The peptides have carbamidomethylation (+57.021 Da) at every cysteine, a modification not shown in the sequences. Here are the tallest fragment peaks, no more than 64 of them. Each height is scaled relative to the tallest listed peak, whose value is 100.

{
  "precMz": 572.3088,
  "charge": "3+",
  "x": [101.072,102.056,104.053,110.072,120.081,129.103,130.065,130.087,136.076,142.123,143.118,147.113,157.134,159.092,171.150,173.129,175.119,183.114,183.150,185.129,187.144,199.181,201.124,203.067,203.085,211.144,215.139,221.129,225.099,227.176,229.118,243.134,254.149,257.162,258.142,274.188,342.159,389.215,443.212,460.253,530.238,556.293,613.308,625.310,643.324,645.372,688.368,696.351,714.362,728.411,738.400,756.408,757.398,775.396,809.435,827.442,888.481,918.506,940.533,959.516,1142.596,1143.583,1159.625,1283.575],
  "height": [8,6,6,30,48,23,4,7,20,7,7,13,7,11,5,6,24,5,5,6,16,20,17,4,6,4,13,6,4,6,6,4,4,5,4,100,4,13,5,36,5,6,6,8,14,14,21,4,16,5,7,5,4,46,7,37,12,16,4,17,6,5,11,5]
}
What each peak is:
* 175.12 = y1
* 274.19 = y2
* 389.22 = y3
* 460.25 = y4
* 688.37 = y6
* 775.40 = y7
* 888.48 = y8
* 959.52 = y9
* 1159.63 = y11
* 215.14 = b2
* 556.29 = b5
* 643.32 = b6
* 756.41 = b7
* 827.44 = b8
* 940.53 = b9
* 1142.60 = b11
* 257.16 = y2-NH3
* 254.15 = b3-H2O
* 625.31 = b6-H2O
* 738.40 = b7-H2O
* 809.44 = b8-H2O
* 187.14 = a2
* 728.41 = a7
* 157.13 = int. IA-CO
* 173.13 = int. SI-CO
* 183.11 = int. SI-H2O
* 185.13 = int. IA
* 201.12 = int. SI
* 203.07 = int. SD
* 225.10 = int. HS
* 229.12 = int. DL
* 342.16 = int. GFH
* 110.07 = immonium H
* 120.08 = immonium F
Interpretation: ITGFHSIALSDLADVR (99%)
Mods: none | Monoisotopic mass: 1713.9050 Da | Backbone bonds with an ion: 12 of 15 | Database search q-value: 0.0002 | From protein: DNA-directed RNA polymerase subunit beta (Tb04.30O21.140, Q583H5) | Observed mass: 1713.905 Da | Stretches of unproven order: I1-T2, G3-H5

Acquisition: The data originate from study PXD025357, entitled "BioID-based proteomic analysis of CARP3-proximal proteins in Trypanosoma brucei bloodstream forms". organism=Trypanosoma brucei. Sample conditions: material: cells; time: bloodstream form. The enzyme used for digestion was trypsin. Recorded on Q Exactive. Multiply charged fragments may be listed at their singly charged m/z, since the data were charge-deconvoluted.